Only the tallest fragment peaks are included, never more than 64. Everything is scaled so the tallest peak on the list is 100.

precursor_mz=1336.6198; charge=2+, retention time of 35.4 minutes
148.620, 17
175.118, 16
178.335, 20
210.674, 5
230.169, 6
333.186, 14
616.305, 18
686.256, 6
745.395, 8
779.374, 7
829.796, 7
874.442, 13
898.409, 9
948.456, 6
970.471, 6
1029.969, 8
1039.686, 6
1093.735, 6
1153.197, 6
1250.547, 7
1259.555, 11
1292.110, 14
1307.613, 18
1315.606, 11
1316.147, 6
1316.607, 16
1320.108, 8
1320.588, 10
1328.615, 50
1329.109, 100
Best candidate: [TMT6plex]-TREEEC[Carbamidomethyl]HFYAGGQVYPGEASR - 0.90
Explained intensity: 19%
Backbone bonds with an ion: 6 of 20
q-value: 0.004
Source protein: Peroxiredoxin-4 (PRDX4, Q13162)
Measured neutral mass: 2671.225 Da
Order taken from the database: T1-E4, C6-V14, P16-E18, A19-S20
Ion assignments: y6 616.31, y1 175.12, y3 333.19, b5 874.44, b4 745.40, y7 779.37, cleaved tag 230.17

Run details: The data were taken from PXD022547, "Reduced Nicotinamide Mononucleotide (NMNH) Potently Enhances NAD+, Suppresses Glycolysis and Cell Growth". This one is from Homo sapiens. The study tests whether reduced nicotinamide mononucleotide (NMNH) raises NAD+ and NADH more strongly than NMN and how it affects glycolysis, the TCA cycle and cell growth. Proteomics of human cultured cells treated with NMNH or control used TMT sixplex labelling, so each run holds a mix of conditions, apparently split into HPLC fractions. Sample conditions: material: cultured cells. For digestion, trypsin was used. Acquisition details: instrument Orbitrap Fusion Lumos, fragmentation HCD.